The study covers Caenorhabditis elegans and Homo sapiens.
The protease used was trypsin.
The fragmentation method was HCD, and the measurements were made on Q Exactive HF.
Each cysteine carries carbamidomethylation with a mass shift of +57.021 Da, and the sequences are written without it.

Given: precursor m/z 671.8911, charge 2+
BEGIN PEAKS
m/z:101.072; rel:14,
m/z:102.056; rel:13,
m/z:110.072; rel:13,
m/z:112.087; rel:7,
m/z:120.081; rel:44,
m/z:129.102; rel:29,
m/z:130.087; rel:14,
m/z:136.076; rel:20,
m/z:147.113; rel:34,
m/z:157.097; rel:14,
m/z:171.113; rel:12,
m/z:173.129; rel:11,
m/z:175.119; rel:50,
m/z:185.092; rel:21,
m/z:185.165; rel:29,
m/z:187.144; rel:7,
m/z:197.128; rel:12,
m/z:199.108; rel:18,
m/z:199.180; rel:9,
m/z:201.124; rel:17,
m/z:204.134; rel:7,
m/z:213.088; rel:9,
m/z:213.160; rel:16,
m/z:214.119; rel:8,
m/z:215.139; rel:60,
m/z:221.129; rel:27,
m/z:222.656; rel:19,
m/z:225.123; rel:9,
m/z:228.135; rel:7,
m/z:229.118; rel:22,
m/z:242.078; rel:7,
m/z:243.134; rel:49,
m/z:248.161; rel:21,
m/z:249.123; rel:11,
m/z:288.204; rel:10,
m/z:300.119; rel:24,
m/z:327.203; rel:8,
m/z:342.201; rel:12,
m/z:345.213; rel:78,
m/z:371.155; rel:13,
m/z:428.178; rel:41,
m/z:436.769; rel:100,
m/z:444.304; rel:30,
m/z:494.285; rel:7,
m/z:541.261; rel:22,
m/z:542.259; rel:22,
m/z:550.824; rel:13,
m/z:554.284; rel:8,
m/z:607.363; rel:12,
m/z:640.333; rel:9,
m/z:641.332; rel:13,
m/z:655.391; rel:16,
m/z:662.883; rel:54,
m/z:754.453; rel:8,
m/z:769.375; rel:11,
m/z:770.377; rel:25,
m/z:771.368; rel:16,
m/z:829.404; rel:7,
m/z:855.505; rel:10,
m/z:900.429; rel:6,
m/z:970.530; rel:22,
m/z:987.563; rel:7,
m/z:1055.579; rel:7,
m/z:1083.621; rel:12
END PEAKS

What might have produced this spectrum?
1. ELIDTVLDRIR (prob. 0.99)

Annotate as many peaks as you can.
[(102.056, "a1+"), (112.087, "R-NH3 immonium"), (175.119, "y1+"), (215.139, "a2+"), (225.123, "b2-H2O+"), (243.134, "b2+"), (288.204, "y2+"), (342.201, "int. LID"), (436.769, "y7++"), (444.304, "y3+"), (494.285, "y8++"), (550.824, "y9++"), (554.284, "b5-H2O+"), (607.363, "y10++"), (655.391, "y5-NH3+"), (662.883, "prec-H2O++"), (754.453, "y6-NH3+"), (855.505, "y7-NH3+"), (970.530, "y8-NH3+"), (987.563, "y8+"), (1055.579, "b9+"), (1083.621, "y9-NH3+")]